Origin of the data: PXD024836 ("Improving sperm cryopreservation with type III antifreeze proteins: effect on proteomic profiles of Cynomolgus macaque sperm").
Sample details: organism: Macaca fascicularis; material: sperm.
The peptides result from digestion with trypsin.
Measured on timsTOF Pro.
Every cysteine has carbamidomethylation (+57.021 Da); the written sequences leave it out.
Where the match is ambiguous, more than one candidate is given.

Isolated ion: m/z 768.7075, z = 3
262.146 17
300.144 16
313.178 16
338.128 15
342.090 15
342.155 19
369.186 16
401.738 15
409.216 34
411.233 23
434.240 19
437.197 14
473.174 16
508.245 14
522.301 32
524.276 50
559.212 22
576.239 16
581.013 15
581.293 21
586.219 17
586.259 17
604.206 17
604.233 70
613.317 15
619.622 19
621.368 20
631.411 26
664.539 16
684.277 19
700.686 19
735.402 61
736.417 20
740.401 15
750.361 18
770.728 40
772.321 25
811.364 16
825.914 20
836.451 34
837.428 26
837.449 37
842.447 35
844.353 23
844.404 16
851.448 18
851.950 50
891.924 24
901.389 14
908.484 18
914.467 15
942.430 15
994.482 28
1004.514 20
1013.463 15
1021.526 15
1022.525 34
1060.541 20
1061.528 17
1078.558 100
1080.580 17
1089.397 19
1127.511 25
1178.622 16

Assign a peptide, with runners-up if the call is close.
#1 DAICGSPAAGLNVGNATNVIFSR (firm)

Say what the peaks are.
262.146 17 y2
300.144 16 ?
313.178 16 ?
338.128 15 ?
342.090 15 ?
342.155 19 ?
369.186 16 ?
401.738 15 ?
409.216 34 y3
411.233 23 ?
434.240 19 ?
437.197 14 ?
473.174 16 ?
508.245 14 ?
522.301 32 y4
524.276 50 int. PAAGLN
559.212 22 ?
576.239 16 a6
581.013 15 ?
581.293 21 ?
586.219 17 b6-H2O
586.259 17 ?
604.206 17 ?
604.233 70 b6
613.317 15 ?
619.622 19 ?
621.368 20 y5
631.411 26 ?
664.539 16 ?
684.277 19 ?
700.686 19 ?
735.402 61 y6
736.417 20 ?
740.401 15 ?
750.361 18 ?
770.728 40 ?
772.321 25 b8
811.364 16 ?
825.914 20 ?
836.451 34 y7
837.428 26 ?
837.449 37 ?
842.447 35 y17-NH3(2+)
844.353 23 ?
844.404 16 ?
851.448 18 ?
851.950 50 ?
891.924 24 ?
901.389 14 ?
908.484 18 ?
914.467 15 y19-NH3(2+)
942.430 15 ?
994.482 28 y20-NH3(2+)
1004.514 20 y9-NH3
1013.463 15 b11
1021.526 15 y9
1022.525 34 ?
1060.541 20 y10-H2O
1061.528 17 y10-NH3
1078.558 100 y10
1080.580 17 ?
1089.397 19 ?
1127.511 25 b12
1178.622 16 ?

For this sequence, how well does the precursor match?
Error in ppm: -13.9 (calculated m/z 768.7182).

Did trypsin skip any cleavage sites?
No missed sites.

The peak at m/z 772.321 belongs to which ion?
Peak at m/z 772.321, assigned b8: the first 8 residues (DAICGSPA), charge 1+.